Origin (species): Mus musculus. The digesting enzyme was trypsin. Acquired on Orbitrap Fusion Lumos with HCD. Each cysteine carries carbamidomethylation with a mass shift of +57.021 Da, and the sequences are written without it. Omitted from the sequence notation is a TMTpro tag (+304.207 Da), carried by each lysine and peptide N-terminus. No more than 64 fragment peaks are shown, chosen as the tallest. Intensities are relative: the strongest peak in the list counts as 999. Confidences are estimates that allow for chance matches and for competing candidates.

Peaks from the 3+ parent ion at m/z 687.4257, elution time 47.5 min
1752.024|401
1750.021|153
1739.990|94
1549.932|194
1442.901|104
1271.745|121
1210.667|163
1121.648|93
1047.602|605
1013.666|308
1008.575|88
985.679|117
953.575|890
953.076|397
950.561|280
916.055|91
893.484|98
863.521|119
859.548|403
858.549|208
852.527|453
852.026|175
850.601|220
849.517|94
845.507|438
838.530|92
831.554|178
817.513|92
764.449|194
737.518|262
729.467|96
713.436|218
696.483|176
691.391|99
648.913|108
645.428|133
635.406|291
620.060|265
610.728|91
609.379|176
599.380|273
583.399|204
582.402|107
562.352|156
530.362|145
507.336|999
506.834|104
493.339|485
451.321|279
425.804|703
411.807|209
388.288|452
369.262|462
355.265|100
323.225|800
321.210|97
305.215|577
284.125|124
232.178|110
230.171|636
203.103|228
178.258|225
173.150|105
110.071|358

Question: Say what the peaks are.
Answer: 203.103 = y2 +PS, 635.406 = y3 +K, 764.449 = y4 +E, 863.521 = y5 +V, 1047.602 = y7 +PS, 1210.667 = y8 +Y, 737.518 = b1 +K, 369.262 = b1²⁺, 850.601 = b2 +L, 425.804 = b2²⁺, 1013.666 = b3 +Y, 507.336 = b3²⁺, 599.380 = b5²⁺ +PS, 648.913 = b6²⁺ +V, 713.436 = b7²⁺ +E, 845.507 = y5-H2O, 985.679 = a3, 305.215 = tag ion

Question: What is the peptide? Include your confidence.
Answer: KLYPSVEKPS
Match probability: 99%

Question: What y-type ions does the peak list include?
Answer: y2, y3, y4, y5, y7 and y8.